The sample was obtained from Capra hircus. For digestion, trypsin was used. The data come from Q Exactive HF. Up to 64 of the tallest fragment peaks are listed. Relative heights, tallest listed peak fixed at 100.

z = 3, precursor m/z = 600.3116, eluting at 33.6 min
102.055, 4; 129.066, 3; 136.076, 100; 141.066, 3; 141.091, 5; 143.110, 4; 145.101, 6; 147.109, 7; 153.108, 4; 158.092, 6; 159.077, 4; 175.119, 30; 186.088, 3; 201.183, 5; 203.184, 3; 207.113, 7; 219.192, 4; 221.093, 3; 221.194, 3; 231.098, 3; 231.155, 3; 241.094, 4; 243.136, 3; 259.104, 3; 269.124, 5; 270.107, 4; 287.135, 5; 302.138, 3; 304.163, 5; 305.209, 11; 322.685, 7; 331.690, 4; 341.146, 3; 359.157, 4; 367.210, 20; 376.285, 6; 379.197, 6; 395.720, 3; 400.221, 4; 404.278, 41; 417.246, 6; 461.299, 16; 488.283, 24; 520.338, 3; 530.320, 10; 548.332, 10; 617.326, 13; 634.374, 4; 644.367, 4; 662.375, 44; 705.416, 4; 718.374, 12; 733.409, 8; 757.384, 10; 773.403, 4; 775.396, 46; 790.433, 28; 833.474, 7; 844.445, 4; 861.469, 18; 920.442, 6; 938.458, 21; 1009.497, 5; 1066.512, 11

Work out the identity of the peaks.
ion	m/z
E immonium	102.055
internal-AG	129.066
Y immonium	136.076
internal-GT-H2O	141.066
y1-NH3	158.092
internal-GT	159.077
y1	175.119
internal-NA	186.088
internal-YG	221.093
internal-TE	231.098
internal-GSN-H2O	241.094
internal-LE	243.136
internal-GSN	259.104
y2-NH3	287.135
y2	304.163
internal-GTEA	359.157
a1	376.285
y7-H2O(2+)	379.197
y3-NH3	400.221
b1	404.278
y3	417.246
b2	461.299
y4	488.283
a3	520.338
b3-H2O	530.320
b3	548.332
y5	617.326
b4-H2O	644.367
b4	662.375
a5	705.416
y6	718.374
b5	733.409
y7-H2O	757.384
b6-NH3	773.403
y7	775.396
b6	790.433
a7	833.474
b7-NH3	844.445
b7	861.469
y8-H2O	920.442
y8	938.458
y9	1009.497
y10	1066.512

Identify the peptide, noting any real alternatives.
1. [+304.2054]-VGSNAGAYGTEALER: 99%

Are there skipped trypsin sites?
No site was missed.